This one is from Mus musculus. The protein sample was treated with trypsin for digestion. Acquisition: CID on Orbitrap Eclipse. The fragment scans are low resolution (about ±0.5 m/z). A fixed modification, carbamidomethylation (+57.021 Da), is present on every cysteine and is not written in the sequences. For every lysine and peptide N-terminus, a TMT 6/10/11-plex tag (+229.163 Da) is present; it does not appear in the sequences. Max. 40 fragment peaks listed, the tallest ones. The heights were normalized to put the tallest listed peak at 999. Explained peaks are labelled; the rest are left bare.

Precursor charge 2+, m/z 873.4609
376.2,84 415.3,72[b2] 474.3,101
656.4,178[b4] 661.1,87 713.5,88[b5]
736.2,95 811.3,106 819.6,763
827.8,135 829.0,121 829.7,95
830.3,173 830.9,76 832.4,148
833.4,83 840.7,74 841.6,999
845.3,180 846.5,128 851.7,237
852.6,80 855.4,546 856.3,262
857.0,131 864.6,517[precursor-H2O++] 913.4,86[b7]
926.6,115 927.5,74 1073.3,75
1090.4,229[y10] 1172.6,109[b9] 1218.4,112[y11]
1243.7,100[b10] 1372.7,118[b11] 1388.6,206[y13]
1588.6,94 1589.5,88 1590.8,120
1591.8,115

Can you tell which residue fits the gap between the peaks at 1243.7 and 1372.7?
A residue mass of 129.0, that of glutamate (E), matches the observed gap of 129.0.

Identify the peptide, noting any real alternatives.
1. QGLQGSLCVAEQAR, 99%